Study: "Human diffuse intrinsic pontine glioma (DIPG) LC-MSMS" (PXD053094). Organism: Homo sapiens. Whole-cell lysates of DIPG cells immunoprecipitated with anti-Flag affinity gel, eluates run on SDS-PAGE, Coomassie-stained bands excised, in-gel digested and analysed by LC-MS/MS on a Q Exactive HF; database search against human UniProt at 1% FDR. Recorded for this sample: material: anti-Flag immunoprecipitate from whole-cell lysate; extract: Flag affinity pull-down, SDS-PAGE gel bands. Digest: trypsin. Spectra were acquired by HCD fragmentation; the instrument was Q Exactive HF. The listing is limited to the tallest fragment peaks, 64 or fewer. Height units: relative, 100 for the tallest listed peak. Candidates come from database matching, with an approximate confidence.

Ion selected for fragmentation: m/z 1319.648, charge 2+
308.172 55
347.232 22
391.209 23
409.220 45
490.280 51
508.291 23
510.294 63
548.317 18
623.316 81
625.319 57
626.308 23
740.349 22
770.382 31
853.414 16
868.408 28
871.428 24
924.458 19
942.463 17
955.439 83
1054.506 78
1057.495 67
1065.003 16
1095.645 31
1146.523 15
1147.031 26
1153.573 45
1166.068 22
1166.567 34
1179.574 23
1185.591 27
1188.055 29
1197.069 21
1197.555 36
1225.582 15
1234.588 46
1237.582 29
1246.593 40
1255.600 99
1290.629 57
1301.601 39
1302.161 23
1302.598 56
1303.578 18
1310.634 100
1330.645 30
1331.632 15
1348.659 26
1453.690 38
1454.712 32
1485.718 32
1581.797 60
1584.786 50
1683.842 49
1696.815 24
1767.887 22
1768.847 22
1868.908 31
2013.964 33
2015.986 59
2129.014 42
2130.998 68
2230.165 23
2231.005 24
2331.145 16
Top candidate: AVHTVDFTADKYHVVSGADDYTVK (confidence 99%)
Elemental formula: C118H176N30O39; Theoretical neutral mass: 2637.2711 Da; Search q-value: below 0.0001; Protein match: U3 small nucleolar RNA-associated protein 15 homolog (UTP15, Q8TED0); Position in protein: 124-147; Protein's organism: Homo sapiens
Explained peaks: 347.232: y3, 510.294: y4, 625.319: y5, 740.349: y6, 868.408: y8, 955.439: y9, 1054.506: y10, 1153.573: y11, 1290.629: y12, 1453.690: y13, 1581.797: y14, 1696.815: y15, 1767.887: y16, 1868.908: y17, 2015.986: y18, 2130.998: y19, 2331.145: y21, 1166.068: y21^2+, 1234.588: y22^2+, 308.172: b3, 409.220: b4, 508.291: b5, 623.316: b6, 770.382: b7, 871.428: b8, 942.463: b9, 1057.495: b10, 1185.591: b11, 1348.659: b12, 1485.718: b13, 1584.786: b14, 1683.842: b15, 2013.964: b19, 2129.014: b20, 1065.003: b20^2+, 1146.523: b21^2+, 1197.069: b22^2+, 1246.593: b23^2+, 1225.582: y22-H2O^2+, 391.209: b4-H2O, 490.280: b5-H2O, 853.414: b8-H2O, 924.458: b9-H2O, 1330.645: b12-H2O, 1331.632: b12-NH3, 1188.055: b22-H2O^2+, 1237.582: b23-H2O^2+, 1310.634: p-H2O^2+, 1147.031: b21^2+ 13C, 1166.567: y21^2+ 13C